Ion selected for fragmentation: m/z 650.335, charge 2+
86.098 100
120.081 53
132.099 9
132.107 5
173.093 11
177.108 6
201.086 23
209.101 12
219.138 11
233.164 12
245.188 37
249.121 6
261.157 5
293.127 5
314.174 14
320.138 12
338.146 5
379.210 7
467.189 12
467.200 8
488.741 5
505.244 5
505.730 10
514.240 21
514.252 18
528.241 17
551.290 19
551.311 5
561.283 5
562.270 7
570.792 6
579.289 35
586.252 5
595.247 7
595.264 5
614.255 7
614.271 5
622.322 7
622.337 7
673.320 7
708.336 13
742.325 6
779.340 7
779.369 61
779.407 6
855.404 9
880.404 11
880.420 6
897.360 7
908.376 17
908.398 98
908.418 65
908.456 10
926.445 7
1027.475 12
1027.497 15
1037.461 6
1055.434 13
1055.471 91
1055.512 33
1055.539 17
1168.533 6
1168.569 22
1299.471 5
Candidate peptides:
1. AEIQHAEEFLI - 0.99
Chemical formula: C59H90N14O19
Share of listed intensity explained: 55%
Bond coverage: 7 of 10
Source protein: H/ACA ribonucleoprotein complex subunit DKC1 (DKC1, O60832)
Position in protein: 28-38
Labelled peaks:
  86.10 L/I immonium
  120.08 F immonium
  173.09 a2
  201.09 b2
  245.19 y2
  314.17 b3
  320.14 internal HAE-H2O
  338.15 internal HAE
  379.21 internal IQH
  467.19 internal HAEE
  528.24 b9^2+
  551.29 a5
  561.28 b5-H2O
  562.27 b5-NH3
  579.29 b5
  779.37 b7
  880.42 a8
  908.42 b8
  1037.46 b9-H2O
  1055.47 b9
  1168.57 b10

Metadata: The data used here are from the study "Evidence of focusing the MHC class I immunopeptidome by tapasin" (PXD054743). Derived from Homo sapiens. Conditions of this sample: strain: LCL 721.220; material: B-lymphoblast cell line; genotype: HLA-B*44:05 with tapasin; extract: MHC class I immunoaffinity purified peptides, acid eluted; fraction: 6. The spectra come from peptides that were not subjected to protease digestion. Source instrument: TripleTOF 5600.